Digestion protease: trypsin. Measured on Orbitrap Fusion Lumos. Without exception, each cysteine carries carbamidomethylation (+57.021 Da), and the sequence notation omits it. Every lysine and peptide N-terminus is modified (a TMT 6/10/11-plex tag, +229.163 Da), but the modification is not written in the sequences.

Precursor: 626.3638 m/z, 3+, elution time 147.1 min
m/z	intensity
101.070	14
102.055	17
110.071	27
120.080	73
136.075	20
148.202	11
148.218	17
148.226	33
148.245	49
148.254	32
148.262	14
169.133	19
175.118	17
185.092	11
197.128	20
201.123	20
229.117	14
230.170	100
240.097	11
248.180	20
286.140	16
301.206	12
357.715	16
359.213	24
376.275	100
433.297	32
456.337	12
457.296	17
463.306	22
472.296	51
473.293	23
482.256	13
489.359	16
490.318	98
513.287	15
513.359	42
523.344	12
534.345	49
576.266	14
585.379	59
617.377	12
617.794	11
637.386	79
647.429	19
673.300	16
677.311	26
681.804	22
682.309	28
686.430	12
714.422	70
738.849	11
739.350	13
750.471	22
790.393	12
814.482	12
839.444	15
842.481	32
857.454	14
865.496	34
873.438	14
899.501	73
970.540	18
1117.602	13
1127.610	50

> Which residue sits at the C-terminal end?
The residue is lysine (K).

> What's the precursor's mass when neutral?
Evaluating 3 × (m/z − 1.00728) gives 1876.070 Da.

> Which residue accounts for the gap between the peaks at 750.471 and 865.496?
The peaks are 115.025 apart, matching aspartate (D) with residue mass 115.027.

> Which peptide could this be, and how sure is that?
EIIEQGIDLFNK
ID confidence: 99%

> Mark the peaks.
imm(Q) (101.070); imm(E) (102.055); imm(F) (120.080); internal-ID-CO (201.123); internal-ID (229.117); tag ion (230.170); internal-GID (286.140); b1 (359.213); y1 (376.275); b2 (472.296); y2-NH3 (473.293); y2 (490.318); b3 (585.379); y3 (637.386); a4 (686.430); b4 (714.422); y4 (750.471); a5 (814.482); b5 (842.481); y5 (865.496); b6 (899.501); b8 (1127.610)

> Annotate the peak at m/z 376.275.
Ion: y1. m/z: 376.275. Corresponds to the last residue (K), charge 1+.

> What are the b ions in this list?
b1, b2, b3, b4, b5, b6 and b8.

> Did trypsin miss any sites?
No, none.

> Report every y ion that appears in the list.
y1, y2, y3, y4 and y5.